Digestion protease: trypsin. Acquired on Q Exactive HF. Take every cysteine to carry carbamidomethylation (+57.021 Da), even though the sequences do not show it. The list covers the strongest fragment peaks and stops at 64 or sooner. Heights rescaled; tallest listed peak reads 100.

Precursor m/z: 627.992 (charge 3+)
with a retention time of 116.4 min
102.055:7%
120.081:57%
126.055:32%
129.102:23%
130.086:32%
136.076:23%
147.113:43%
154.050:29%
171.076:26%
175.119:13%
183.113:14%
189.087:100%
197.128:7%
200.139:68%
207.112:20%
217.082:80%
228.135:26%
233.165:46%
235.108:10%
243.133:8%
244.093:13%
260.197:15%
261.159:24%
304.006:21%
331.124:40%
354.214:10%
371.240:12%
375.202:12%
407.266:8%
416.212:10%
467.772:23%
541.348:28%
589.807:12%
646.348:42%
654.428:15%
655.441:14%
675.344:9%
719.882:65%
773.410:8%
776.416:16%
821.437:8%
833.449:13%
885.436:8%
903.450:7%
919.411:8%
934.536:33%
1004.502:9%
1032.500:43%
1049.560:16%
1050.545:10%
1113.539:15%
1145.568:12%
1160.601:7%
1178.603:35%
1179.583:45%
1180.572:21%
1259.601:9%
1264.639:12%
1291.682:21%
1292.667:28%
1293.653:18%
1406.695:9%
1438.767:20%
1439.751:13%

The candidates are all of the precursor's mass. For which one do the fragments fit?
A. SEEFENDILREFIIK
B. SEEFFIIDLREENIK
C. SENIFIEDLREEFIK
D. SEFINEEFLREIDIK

C - SENIFIEDLREEFIK. The counts of b and y ions that match are 4 for A, 4 for B, 16 for C and 6 for D.

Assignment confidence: firm
Peak annotations: imm E at 102.06, imm F at 120.08, y1-H2O at 129.10, y1-NH3 at 130.09, y1 at 147.11, a2 at 189.09, int NI-CO at 200.14, b2 at 217.08, int NI at 228.14, int IF-CO at 233.17, int IE at 243.13, int EN at 244.09, y2 at 260.20, int IF at 261.16, b3 at 331.12, int NIF at 375.20, y3 at 407.27, y7²⁺ at 467.77, y9²⁺ at 589.81, y10²⁺ at 646.35, y11²⁺ at 719.88, y12²⁺ at 776.42, y13²⁺ at 833.45, y7 at 934.54, y8 at 1049.56, y9-H2O at 1160.60, y9 at 1178.60, y10 at 1291.68, y11 at 1438.77